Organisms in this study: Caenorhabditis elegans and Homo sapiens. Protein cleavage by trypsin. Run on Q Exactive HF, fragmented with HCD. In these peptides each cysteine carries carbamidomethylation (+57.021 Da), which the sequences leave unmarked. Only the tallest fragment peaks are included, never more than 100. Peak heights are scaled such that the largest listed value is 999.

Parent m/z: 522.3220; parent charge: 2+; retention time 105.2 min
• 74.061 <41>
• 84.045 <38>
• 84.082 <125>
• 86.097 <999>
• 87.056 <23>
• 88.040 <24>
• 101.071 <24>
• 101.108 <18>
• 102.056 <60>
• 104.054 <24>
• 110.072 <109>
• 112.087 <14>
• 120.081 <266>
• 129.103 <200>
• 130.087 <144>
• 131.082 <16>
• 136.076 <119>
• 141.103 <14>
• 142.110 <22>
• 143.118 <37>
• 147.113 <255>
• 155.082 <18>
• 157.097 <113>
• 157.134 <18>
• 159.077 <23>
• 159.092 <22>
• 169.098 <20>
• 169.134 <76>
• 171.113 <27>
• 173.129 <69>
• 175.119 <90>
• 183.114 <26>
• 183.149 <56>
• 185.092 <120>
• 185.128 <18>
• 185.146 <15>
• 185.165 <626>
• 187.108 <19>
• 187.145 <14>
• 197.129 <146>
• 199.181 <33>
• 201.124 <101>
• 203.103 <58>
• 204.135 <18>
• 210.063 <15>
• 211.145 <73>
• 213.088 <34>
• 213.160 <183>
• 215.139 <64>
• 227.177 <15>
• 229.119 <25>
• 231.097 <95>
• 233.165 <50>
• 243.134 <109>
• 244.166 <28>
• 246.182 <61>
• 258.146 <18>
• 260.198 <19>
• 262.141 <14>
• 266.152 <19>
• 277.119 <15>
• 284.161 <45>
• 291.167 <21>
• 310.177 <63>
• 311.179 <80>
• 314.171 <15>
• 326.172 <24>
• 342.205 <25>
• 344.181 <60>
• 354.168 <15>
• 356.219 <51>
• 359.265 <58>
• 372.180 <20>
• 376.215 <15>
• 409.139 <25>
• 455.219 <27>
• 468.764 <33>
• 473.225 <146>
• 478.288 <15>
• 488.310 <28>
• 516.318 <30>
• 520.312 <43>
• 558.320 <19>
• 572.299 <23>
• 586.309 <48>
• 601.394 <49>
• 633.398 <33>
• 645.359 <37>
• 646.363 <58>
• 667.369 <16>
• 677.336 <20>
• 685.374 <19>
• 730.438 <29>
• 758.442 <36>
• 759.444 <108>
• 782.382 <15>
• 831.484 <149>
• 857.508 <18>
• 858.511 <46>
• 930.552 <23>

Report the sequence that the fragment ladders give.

From precursor m/z 522.3220 and charge 2+, the neutral mass comes to 1042.629 Da.

Series: y; read from: C-terminus; start: water plus a proton (19.018):
y1 147.113: +128.095 = K
y2 246.182: +99.069 = V
y3 359.265: +113.083 = L/I
y4 488.310: +129.045 = E
y5 601.394: +113.084 = L/I
y6 730.438: +129.044 = E
y7 831.484: +101.046 = T
y8 930.552: +99.068 = V
Taking the last y ion from MH+ leaves 113.08 = L/I

Here is the b series, read from the N-terminus and starting from a proton (1.007):
b2 213.160: +212.153 = perhaps L/I + V (order unknown)
b? 685.374: +472.214 = a stretch of undetermined residues
From the final b ion to the whole peptide (MH+ minus water): 340.25 = a stretch of undetermined residues

Result: LVTELEIVK, 1042.627 Da (calculated). The ladders do not distinguish L from I.

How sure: almost certain
Peak annotations: {"y1+ +K": 147.11, "y2+ +V": 246.18, "y3+ +I": 359.27, "y4+ +E": 488.31, "y5+ +L": 601.39, "y6+ +E": 730.44, "y7+ +T": 831.48, "y8+ +V": 930.55, "b2+ +LV": 213.16, "b6+": 685.37, "y1-H2O+": 129.10, "y1-NH3+": 130.09, "b6-H2O+": 667.37, "a2+": 185.17, "internal-TEL-H2O": 326.17, "internal-EIV": 342.21, "internal-TEL": 344.18, "internal-ELE-H2O": 354.17, "internal-LEI": 356.22, "internal-ELE": 372.18, "internal-TELE": 473.23, "immonium T": 74.06, "immonium E-H2O": 84.05, "immonium K-NH3": 84.08, "immonium L/I": 86.10, "immonium K": 101.11, "immonium E": 102.06}